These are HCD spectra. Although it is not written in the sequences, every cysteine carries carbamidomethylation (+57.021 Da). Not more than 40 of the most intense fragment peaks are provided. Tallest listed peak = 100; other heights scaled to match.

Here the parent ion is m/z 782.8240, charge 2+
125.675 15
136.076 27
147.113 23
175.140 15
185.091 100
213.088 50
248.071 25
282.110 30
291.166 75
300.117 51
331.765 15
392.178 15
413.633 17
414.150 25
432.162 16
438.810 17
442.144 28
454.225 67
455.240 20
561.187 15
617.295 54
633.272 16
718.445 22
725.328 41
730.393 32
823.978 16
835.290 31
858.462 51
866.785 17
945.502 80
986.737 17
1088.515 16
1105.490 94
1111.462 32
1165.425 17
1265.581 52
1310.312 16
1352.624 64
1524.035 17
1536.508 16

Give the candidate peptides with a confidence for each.
DPSCCSGALYYGSK
Certainty: very strong
Other contenders: none in contention

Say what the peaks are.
{"a2": 185.091, "y10": 1105.490, "y3": 291.166, "y4": 454.225, "y5": 617.295, "b3": 300.117, "b2": 213.088, "b3-H2O": 282.110, "b4-H2O": 442.144, "imm Y": 136.076, "internal SC": 248.071, "y1": 147.113, "y11^2+": 633.272}